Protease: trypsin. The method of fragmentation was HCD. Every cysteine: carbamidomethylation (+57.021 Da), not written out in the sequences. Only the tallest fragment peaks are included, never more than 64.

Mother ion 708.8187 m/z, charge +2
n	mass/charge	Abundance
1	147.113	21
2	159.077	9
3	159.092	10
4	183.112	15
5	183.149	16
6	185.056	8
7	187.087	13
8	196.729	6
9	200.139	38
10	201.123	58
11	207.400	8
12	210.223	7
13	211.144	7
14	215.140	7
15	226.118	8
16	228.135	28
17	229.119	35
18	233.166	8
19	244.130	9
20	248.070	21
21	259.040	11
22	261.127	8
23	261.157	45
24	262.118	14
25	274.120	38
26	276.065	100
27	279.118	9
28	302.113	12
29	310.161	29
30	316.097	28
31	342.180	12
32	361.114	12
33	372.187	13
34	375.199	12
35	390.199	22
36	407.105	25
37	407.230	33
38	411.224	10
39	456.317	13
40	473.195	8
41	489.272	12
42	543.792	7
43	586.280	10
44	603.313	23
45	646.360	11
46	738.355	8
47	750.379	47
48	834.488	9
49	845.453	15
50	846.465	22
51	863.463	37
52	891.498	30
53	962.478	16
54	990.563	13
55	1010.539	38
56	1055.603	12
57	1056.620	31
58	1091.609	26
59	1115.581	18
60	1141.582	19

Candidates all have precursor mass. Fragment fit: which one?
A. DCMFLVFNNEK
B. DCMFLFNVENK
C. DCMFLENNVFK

B fits best. Count the b and y ions that match: 8 for A, 11 for B and 7 for C.

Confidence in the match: very high, 99%
Fragment annotation: 147.113: y1, 244.130: y2-NH3, 248.070: a2, 261.157: y2, 276.065: b2, 372.187: y3-H2O, 390.199: y3, 407.105: b3, 489.272: y4, 586.280: y5-NH3, 603.313: y5, 750.379: y6, 845.453: y7-H2O, 863.463: y7, 1010.539: y8, 1141.582: y9